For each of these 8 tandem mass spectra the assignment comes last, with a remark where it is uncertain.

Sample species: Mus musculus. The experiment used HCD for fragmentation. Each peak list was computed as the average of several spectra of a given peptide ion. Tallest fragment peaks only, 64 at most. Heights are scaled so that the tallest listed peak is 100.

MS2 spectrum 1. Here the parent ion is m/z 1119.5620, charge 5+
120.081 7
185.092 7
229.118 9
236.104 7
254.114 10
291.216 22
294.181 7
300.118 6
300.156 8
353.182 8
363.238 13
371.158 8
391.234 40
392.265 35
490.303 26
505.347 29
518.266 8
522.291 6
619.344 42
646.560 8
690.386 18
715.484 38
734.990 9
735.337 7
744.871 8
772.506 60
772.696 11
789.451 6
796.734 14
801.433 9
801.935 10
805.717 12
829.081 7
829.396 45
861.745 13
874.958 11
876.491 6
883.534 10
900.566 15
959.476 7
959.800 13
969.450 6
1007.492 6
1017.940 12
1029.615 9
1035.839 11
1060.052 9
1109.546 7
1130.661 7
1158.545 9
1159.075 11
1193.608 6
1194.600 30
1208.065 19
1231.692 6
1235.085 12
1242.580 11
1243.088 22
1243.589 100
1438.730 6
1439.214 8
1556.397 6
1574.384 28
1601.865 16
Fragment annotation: 291.22 [y1 +K(+144.10)], 392.27 [y2 +T], 505.35 [y3 +L], 715.48 [y5 +PI], 772.51 [y6 +G], 900.57 [y7 +Q], 1029.62 [y8 +E], 1130.66 [y9 +T], 1231.69 [y10 +T], 1601.87 [y14], 801.43 [y14++], 874.96 [y15++ +F], 1060.05 [y19++], 1007.49 [b7], 1017.94 [b15++], 734.99 [b17+++ +PA], 1158.55 [b18++ +I], 772.70 [b18+++], 1208.07 [b19++ +V], 805.72 [b19+++], 1243.59 [b20++ +A], 829.40 [b20+++], 861.75 [b21+++ +P], 1438.73 [b24++ +PPV], 959.48 [b24+++], 883.53 [y7-NH3], 1109.55 [b18-H3PO4++], 1159.08 [b19-H3PO4++], 1194.60 [b20-H3PO4++], 1235.09 [b20-NH3++], 185.09 [int(PS)], 229.12 [int(VE)], 294.18 [int(PPV)], 300.12 [int(PSD)], 300.16 [int(VEA)], 371.16 [int(PSDA)], 391.23 [int(PPPV)], 490.30 [int(PPPVV)], 518.27 [int(PSSVF)], 522.29 [int(PPVVE)], 619.34 [int(PPPVVE)], 120.08 [Imm-F], 735.34 [b17+++ iso1], 801.94 [y14++ iso1], 959.80 [b24+++ iso1], 1439.21 [b24++ iso1]
Leading candidate: (+144.10)-DSSK(+144.10)GEDS(+79.97)AEESDGK(+144.10)PAIVAPPPVVEAVSNPSSVFPSDATTEQGPILTK(+144.10)
Probability correct: 45%
Other candidates: (+144.10)-DSSK(+144.10)GEDSAEES(+79.97)DGK(+144.10)PAIVAPPPVVEAVSNPSSVFPSDATTEQGPILTK(+144.10) (confidence 40%)
The doubt is over which residue is modified.

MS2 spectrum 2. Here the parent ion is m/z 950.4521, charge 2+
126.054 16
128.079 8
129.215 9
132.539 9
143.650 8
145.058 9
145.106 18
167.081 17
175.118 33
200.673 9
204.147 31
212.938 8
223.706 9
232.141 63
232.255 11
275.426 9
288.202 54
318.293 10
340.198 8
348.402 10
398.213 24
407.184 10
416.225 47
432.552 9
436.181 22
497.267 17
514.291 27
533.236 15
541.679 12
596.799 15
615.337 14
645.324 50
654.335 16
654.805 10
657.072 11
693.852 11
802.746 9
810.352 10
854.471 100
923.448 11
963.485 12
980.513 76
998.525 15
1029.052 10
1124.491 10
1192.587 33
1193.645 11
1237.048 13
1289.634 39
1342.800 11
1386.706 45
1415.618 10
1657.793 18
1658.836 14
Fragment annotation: 175.12 [y1 +R], 288.20 [y2 +I], 514.29 [y4 +PE], 615.34 [y5 +T], 854.47 [y8 +PAA], 232.14 [b1 +(+144.10)-S], 416.23 [b3 +PS], 497.27 [y4-NH3], 980.51 [y10-H3PO4], 1192.59 [y12-H3PO4], 596.80 [y12-H3PO4++], 1289.63 [y13-H3PO4], 645.32 [y13-H3PO4++], 1386.71 [y14-H3PO4], 693.85 [y14-H3PO4++], 398.21 [b3-H2O], 204.15 [a1], 407.18 [int(PPPD)], 145.11 [cleaved tag]
Leading candidate: (+144.10)-SPSPPPDGS(+79.97)PAATPEIR
Probability correct: 99%

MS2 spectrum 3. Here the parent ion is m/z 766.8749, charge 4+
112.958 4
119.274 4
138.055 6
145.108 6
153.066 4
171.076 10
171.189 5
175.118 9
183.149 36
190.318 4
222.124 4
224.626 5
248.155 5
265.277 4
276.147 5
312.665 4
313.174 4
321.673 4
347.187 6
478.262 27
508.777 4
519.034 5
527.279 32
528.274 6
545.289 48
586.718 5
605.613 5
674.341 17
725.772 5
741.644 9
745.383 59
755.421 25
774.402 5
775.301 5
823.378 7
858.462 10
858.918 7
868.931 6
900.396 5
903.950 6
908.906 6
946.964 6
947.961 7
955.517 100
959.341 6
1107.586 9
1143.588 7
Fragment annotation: 175.12 [y1 +R], 674.34 [y5], 745.38 [y6 +A], 858.46 [y7 +I], 955.52 [y8 +P], 478.26 [y8++], 1143.59 [y10 +ST], 276.15 [b1 +(+144.10)-M], 347.19 [b2 +A], 545.29 [b4 +PT], 755.42 [b6 +PI], 528.27 [y4-NH3], 527.28 [b4-H2O], 823.38 [b14-NH3++], 248.16 [a1], 145.11 [cleaved tag]
Leading candidate: (+144.10)-MAPTPIPTRS(+79.97)PSDSSTASTPIAEQIER
Probability correct: 30%
Other candidates: (+144.10)-MAPT(+79.97)PIPTRSPSDSSTASTPIAEQIER (confidence 15%); (+144.10)-MAPTPIPTRSPSDSS(+79.97)TASTPIAEQIER (confidence 10%); (+144.10)-MAPTPIPTRSPSDS(+79.97)STASTPIAEQIER (confidence 10%)
The doubt is over which residue is modified.

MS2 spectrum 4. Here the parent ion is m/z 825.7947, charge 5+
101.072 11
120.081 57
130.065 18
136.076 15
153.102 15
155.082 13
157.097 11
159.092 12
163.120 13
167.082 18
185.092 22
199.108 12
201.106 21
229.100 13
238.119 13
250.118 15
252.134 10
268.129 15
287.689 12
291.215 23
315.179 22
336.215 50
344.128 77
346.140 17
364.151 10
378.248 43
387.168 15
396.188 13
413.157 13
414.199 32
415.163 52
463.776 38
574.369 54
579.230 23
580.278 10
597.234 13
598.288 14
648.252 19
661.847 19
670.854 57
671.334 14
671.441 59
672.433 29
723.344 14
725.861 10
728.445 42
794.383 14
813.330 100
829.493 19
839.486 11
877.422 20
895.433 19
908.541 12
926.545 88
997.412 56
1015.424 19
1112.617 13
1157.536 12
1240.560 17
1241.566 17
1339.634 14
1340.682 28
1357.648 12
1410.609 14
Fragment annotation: 291.22 [y1 +K(+144.10)], 378.25 [y2 +S], 574.37 [y4 +PV], 287.69 [y4++], 336.22 [y5++ +P], 728.45 [y6 +G], 829.49 [y7 +T], 926.55 [y8 +P], 463.78 [y8++], 1112.62 [y10 +DA], 670.85 [y12++ +PM], 413.16 [b2 +(+144.10)-TS(+79.97)], 1015.42 [b8], 908.54 [y8-H2O], 661.85 [y12-H2O++], 315.18 [b2-H3PO4], 579.23 [b4-H2O], 813.33 [b6-H2O], 997.41 [b8-H2O], 1410.61 [b12-H2O], 155.08 [int(PG)], 157.10 [int(PS-CO)], 167.08 [int(PS-H2O)], 185.09 [int(PS)], 199.11 [int(PT)], 201.11 [int(PM-CO)], 229.10 [int(PM)], 252.13 [int(PPG)], 344.13 [int(PMD)], 346.14 [int(TFD-H2O)], 364.15 [int(TFD)], 414.20 [int(PSTQ)], 415.16 [int(PMDA)], 598.29 [int(PSPSTQ)], 101.07 [Imm-Q], 120.08 [Imm-F], 159.09 [Imm-W]
Leading candidate: (+144.10)-TS(+79.97)PSSFPSPSTQPPGPSWTATFDTVPMDAPTGPPVSK(+144.10)
Probability correct: 85%

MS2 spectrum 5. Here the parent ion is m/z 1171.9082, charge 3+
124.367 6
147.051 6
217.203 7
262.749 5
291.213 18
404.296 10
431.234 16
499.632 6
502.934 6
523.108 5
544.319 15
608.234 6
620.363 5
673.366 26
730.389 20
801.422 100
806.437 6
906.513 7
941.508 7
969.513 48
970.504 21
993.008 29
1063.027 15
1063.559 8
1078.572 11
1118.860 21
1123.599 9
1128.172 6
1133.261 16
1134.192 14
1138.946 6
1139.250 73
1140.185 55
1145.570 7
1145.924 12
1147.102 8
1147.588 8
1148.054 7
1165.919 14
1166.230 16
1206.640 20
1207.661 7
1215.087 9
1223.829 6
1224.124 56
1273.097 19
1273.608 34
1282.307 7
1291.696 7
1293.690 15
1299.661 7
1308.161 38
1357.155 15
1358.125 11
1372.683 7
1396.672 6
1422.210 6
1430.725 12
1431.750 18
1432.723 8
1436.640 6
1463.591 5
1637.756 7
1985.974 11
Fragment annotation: 291.21 [y1 +K(+144.10)], 404.30 [y2 +L], 620.36 [y4 +SE], 906.51 [y8], 1078.57 [y10 +TA], 1206.64 [y12 +GA], 1293.69 [y13 +S], 1430.73 [y14 +H], 993.01 [y19++], 1147.59 [y22++ +AAS(+79.97)], 1273.10 [y25++ +PGP], 1357.16 [y27++ +PA], 431.23 [b3 +(+144.10)-ASQ], 544.32 [b4 +L], 673.37 [b5 +E], 730.39 [b6 +G], 801.42 [b7 +A], 969.51 [b9 +PA], 1123.60 [b11 +PG], 1291.70 [b13 +PA], 1063.03 [y21-H3PO4++], 1147.10 [y23-H3PO4++], 1224.12 [y25-H3PO4++], 1299.66 [y26-H2O++], 1308.16 [y27-H3PO4++], 1431.75 [b15-H3PO4], 1985.97 [b20-H3PO4], 1145.57 [b22-H2O++], 941.51 [a9], 1139.25 [precursor-H3PO4+++], 1165.92 [precursor-H2O+++], 1166.23 [precursor-NH3+++], 970.50 [b9 iso1], 1207.66 [y12 iso1], 1273.61 [y25++ iso1]
Leading candidate: (+144.10)-ASQLEGAPAPGPAAS(+79.97)PQTLDHSGATATGGASELK(+144.10)
Probability correct: 98%

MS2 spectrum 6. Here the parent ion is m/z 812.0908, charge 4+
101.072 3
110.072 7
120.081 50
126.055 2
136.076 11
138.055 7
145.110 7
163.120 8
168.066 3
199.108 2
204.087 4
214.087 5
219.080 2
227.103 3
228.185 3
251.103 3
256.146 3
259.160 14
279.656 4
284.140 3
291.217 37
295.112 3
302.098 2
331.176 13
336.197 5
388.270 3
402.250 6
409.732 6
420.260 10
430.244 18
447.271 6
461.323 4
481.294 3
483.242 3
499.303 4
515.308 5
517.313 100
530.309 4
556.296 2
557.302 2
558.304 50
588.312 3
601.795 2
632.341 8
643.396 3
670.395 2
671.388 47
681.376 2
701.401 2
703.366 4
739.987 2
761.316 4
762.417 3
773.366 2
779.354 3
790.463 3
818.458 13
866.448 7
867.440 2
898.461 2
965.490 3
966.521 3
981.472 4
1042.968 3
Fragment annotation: 291.22 [y1 +K(+144.10)], 420.26 [y2 +E], 517.31 [y3 +P], 259.16 [y3++], 632.34 [y4 +D], 866.45 [y6 +YA], 981.47 [y7 +D], 331.18 [b2 +(+144.10)-AD], 430.24 [b3 +V], 558.30 [b4 +Q], 671.39 [b5 +L], 818.46 [b6 +F], 965.49 [b7 +M(+15.99)], 499.30 [y3-H2O], 402.25 [a3], 530.31 [a4], 643.40 [a5], 790.46 [a6], 199.11 [int(PE-CO)], 219.08 [int(M(+15.99)A)], 227.10 [int(PE)], 295.11 [int(FM(+15.99))], 302.10 [int(ADD)], 101.07 [Imm-Q], 110.07 [Imm-H], 120.08 [Imm-F], 136.08 [Imm-Y], 145.11 [cleaved tag], 867.44 [y6 iso1]
Leading candidate: (+144.10)-ADVQLFM(+15.99)ADDAYS(+79.97)HHS(+79.97)GVDYADPEK(+144.10)
Probability correct: 75%
Other candidates: (+144.10)-ADVQLFM(+15.99)ADDAY(+79.97)SHHS(+79.97)GVDYADPEK(+144.10) (confidence 15%); (+144.10)-ADVQLFM(+15.99)ADDAY(+79.97)S(+79.97)HHSGVDYADPEK(+144.10) (confidence 10%)
The doubt is over which residue is modified.

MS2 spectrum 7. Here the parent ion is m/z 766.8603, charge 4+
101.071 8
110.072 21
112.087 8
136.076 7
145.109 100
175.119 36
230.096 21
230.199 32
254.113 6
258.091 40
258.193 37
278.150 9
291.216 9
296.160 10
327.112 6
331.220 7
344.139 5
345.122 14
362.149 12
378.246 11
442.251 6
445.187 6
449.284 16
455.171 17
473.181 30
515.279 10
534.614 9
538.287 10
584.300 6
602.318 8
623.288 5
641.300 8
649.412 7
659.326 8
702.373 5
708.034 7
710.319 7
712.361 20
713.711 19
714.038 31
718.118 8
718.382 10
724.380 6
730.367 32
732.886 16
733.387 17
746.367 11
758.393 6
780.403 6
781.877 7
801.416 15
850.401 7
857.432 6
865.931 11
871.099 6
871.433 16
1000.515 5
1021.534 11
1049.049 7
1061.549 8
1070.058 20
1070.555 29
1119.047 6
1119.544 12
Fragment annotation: 175.12 [y1 +R], 331.22 [y2 +R], 258.19 [b1 +(+144.10)-I], 515.28 [b3 +PC(+57.02)], 730.37 [b5 +SQ], 442.25 [y3-H2O], 781.88 [y13-H3PO4++], 850.40 [y14-H3PO4++], 1119.05 [y19-H3PO4++], 584.30 [b4-H2O], 712.36 [b5-H2O], 230.20 [a1], 702.37 [a5], 278.15 [int(PPT-H2O)], 296.16 [int(PPT)], 327.11 [int(PC(+57.02)S-H2O)], 345.12 [int(PC(+57.02)S)], 473.18 [int(PC(+57.02)SQ)], 538.29 [int(PPTIE)], 101.07 [Imm-Q], 110.07 [Imm-H], 112.09 [Imm-R-NH3], 145.11 [cleaved tag], 1119.54 [y19-H3PO4++ iso1]
Leading candidate: (+144.10)-IPC(+57.02)SQPPTIEHGSINLPRS(+79.97)S(+79.97)EERR
Probability correct: 40%
Other candidates: (+144.10)-IPC(+57.02)SQPPTIEHGS(+79.97)INLPRS(+79.97)SEERR (confidence 30%); (+144.10)-IPC(+57.02)SQPPTIEHGS(+79.97)INLPRSS(+79.97)EERR (confidence 15%)
The doubt is over which residue is modified.

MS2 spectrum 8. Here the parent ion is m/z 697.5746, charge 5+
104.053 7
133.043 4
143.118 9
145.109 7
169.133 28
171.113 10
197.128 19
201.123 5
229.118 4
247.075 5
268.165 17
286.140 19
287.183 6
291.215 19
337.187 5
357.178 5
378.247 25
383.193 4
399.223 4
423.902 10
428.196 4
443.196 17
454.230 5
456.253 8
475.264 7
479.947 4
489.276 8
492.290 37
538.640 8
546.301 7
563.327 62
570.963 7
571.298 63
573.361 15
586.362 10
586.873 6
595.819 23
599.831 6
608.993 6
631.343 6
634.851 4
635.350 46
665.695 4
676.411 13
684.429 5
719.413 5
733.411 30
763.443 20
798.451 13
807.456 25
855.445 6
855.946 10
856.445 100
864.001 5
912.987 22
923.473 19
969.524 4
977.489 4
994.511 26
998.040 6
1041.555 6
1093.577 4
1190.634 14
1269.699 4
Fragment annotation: 291.22 [y1 +K(+144.10)], 378.25 [y2 +S], 492.29 [y3 +N], 563.33 [y4 +A], 676.41 [y5 +I], 763.44 [y6 +S], 923.47 [y7 +C(+57.02)], 994.51 [y8 +A], 1093.58 [y9 +V], 1190.63 [y10 +P], 595.82 [y10++], 631.34 [y11++ +A], 599.83 [b7++], 1269.70 [b8 +A], 635.35 [b8++], 423.90 [b8+++], 456.25 [b9+++ +P], 733.41 [b10++ +V], 489.28 [b10+++], 856.45 [b12++ +MD], 571.30 [b12+++], 912.99 [b13++ +L], 608.99 [b13+++], 969.52 [b14++ +L], 998.04 [b15++ +G], 665.70 [b15+++], 475.26 [y3-NH3], 546.30 [y4-NH3], 977.49 [y8-NH3], 573.36 [b3-H3PO4], 287.18 [b3-H3PO4++], 586.36 [b8-H3PO4++], 807.46 [b12-H3PO4++], 864.00 [b13-H3PO4++], 143.12 [int(LG-CO)], 169.13 [int(PV-CO)], 171.11 [int(LG)], 197.13 [int(PV)], 201.12 [int(SI)], 229.12 [int(DL)], 247.08 [int(MD)], 268.17 [int(APV)], 286.14 [int(GLD)], 357.18 [int(GLDA)], 383.19 [int(DAPV)], 399.22 [int(DLLG)], 428.20 [int(PVAC(+57.02))], 443.20 [int(PVMD)], 104.05 [Imm-M], 133.04 [Imm-C(cam)], 145.11 [cleaved tag], 586.87 [b8-H3PO4++ iso1]
Leading candidate: (+144.10)-K(+144.10)SS(+79.97)PK(+144.10)SAAPVMDLLGLDAPVAC(+57.02)SIANSK(+144.10)
Probability correct: 70%
Other candidates: (+144.10)-K(+144.10)S(+79.97)SPK(+144.10)SAAPVMDLLGLDAPVAC(+57.02)SIANSK(+144.10) (confidence 20%); (+144.10)-K(+144.10)SSPK(+144.10)S(+79.97)AAPVMDLLGLDAPVAC(+57.02)SIANSK(+144.10) (confidence 5%)
The doubt is over which residue is modified.